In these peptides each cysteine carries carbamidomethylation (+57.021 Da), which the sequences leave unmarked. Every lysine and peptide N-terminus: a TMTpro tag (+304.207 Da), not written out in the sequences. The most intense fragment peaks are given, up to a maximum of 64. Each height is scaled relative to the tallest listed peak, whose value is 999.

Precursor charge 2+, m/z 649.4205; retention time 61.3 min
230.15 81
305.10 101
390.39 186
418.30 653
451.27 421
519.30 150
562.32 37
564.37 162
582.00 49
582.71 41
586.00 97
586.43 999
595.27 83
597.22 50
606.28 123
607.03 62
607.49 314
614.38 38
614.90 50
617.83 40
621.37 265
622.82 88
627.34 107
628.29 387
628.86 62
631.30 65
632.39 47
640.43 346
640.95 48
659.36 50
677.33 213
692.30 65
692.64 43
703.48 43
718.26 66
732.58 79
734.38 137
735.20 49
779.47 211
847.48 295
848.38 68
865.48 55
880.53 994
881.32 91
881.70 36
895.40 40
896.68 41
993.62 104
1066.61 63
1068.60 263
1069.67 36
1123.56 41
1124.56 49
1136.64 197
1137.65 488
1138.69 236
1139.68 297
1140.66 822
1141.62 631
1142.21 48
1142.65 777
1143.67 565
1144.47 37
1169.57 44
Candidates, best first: {"ITSAGLK": "firm, 99%"}
PTMs: only the fixed ones | Formula: C46[13C]14H106N10[15N]4O16 | Intensity explained: 35% | Bonds covered: 6 of 6 | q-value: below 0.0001 | Protein's organism: Streptomyces formicae
Fragment annotation: y6 = 880.53 | b1 = 418.30 | y1 = 451.27 | precursor-H2O++ = 640.43 | b6 = 847.48 | y3 = 621.37 | b4 = 677.33 | y5 = 779.47 | y5++ or a1 = 390.39 | y2 = 564.37 | b2 = 519.30 | b5 = 734.38 | b3 = 606.28 | b6 M+1 = 848.38 | y4 = 692.30 | b4-H2O = 659.36 | b5 M+1 = 735.20

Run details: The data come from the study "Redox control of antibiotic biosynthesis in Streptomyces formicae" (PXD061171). The specimen is from Streptomyces formicae. Recorded for this sample: material: whole-cell biomass; medium: SFM agar; time: 5 days growth. Digested with trypsin. The spectra come from Orbitrap Eclipse, and fragmentation was by CID. The fragment scans are low resolution (about ±0.5 m/z).